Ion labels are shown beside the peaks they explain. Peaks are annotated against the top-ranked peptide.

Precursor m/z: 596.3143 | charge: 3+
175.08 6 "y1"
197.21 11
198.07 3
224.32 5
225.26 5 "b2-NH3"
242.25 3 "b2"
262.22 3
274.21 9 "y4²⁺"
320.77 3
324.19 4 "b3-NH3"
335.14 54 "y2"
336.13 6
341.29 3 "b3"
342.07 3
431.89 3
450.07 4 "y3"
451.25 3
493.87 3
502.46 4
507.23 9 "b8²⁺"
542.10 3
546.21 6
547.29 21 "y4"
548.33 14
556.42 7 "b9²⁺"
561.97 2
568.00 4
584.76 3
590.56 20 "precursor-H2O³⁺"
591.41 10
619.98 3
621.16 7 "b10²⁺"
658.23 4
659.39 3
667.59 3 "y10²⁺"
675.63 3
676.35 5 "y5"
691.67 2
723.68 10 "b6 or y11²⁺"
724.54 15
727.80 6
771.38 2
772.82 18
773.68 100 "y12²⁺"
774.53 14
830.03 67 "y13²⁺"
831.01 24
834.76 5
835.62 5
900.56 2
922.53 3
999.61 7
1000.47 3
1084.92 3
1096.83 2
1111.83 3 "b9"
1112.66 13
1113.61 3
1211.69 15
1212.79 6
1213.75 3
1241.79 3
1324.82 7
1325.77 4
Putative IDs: {"KIVLRLEC[Carbamidomethyl]VEPN[Deamidated]C[Carbamidomethyl]R": "99%"}
Calculated mass: 1785.9230 Da; Precursor mass error: -1.1 ppm; Share of listed intensity explained: 56%; Bonds covered: 10 of 13; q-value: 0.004; Neutral mass: 1785.921 Da; Stretches of unproven order: R5-C8

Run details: Species of origin: Homo sapiens. The peptides come from proteins digested with trypsin. The instrument in this experiment was Orbitrap Fusion; ions were fragmented by HCD. Fragment tolerance: 0.5 m/z.